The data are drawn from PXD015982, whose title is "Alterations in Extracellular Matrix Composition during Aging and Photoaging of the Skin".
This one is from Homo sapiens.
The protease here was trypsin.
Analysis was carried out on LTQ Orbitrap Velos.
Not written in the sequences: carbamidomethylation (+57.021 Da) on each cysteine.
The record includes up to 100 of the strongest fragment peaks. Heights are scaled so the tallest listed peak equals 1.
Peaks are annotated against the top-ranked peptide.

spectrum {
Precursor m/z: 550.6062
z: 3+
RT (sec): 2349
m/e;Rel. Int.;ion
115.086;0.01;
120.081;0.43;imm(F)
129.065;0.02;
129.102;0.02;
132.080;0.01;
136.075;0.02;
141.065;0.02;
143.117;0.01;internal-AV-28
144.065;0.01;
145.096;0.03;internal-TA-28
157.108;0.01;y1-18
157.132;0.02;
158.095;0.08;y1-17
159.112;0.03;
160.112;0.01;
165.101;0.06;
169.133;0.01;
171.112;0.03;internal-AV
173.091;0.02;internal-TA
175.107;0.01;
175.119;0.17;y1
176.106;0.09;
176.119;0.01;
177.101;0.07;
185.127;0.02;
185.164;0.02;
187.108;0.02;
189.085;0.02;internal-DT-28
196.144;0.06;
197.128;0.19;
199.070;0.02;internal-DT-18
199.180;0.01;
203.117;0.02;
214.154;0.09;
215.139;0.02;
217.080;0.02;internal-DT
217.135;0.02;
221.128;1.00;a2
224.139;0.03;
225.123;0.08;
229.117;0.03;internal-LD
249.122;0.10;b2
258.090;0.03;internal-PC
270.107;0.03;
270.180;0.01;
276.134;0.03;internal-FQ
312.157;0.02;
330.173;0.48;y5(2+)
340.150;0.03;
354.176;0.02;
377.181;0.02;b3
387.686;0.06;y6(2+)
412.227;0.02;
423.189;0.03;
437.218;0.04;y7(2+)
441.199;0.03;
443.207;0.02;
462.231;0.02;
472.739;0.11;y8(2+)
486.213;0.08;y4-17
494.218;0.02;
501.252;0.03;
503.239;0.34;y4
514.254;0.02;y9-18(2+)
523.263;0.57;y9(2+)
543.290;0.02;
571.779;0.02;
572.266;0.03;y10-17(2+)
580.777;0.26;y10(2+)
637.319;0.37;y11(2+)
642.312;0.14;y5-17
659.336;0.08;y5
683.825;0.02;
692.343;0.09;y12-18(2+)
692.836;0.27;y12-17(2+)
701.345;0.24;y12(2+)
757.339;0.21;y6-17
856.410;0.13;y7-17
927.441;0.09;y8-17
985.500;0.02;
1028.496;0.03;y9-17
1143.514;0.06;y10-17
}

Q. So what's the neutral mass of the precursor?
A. The calculation (m/z − 1.00728) × 3 returns 1648.797 Da.

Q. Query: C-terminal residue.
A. R, that is, arginine.

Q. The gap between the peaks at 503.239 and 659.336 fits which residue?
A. Observed 156.097, residue mass 156.101, matched to arginine (R).

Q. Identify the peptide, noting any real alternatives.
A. TFQLDTAVDRPCAR
Confidence in the match: almost certain, 99%

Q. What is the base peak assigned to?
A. That's a2 at m/z 221.128, in other words the first 2 residues (TF), charge 1+, minus CO.

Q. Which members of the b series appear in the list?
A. b2 and b3.